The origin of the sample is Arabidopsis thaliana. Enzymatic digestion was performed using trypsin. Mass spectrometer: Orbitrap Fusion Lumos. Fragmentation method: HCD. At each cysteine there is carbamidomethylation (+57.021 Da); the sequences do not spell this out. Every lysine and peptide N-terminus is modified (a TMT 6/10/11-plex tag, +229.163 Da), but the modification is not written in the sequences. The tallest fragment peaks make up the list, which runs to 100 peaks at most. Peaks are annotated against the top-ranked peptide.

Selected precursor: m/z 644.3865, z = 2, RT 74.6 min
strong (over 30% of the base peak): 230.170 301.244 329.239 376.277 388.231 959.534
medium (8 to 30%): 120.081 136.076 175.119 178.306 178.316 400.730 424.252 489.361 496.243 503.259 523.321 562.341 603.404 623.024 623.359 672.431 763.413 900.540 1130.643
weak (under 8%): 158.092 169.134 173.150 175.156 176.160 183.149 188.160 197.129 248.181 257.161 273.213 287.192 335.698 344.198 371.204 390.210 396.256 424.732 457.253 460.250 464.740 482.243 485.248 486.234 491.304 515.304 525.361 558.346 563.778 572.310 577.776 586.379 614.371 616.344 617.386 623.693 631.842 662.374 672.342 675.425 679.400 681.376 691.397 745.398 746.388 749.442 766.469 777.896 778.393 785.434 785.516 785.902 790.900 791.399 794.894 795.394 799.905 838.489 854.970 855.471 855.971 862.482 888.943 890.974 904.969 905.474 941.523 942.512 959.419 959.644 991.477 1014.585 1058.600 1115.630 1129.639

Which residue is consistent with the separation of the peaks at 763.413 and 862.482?
Subtraction gives 99.069, which matches the residue mass of valine (V) (99.068).

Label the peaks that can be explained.
mz,ion
175.119,y1 +R
388.231,y4 +GGV
503.259,y5 +D
616.344,y6 +L
763.413,y7 +F
862.482,y8 +V
959.534,y9 +P
329.239,b1 +V
525.361,b3 +PV
672.431,b4 +F
785.516,b5 +L
900.540,b6 +D
1014.585,b8 +GG
158.092,y1-NH3
257.161,y2-NH3
371.204,y4-NH3
485.248,y5-H2O
486.234,y5-NH3
745.398,y7-H2O
746.388,y7-NH3
941.523,y9-H2O
942.512,y9-NH3
301.244,a1
169.134,internal PV-CO
197.129,internal PV
344.198,internal PVF
572.310,internal PVFLD
120.081,Imm-F
230.170,cleaved tag

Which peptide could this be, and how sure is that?
VPVFLDGGVR (confidence 99%)

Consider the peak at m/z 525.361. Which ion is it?
m/z 525.361 = b3; the first 3 residues (VPV), charge 1+.

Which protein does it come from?
Glycolate oxidase 2 (GLO2, Q9LRS0), residues 280 to 289 (other genes whose proteins hold it: 4).

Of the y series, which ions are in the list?
y1, y4, y5, y6, y7, y8 and y9.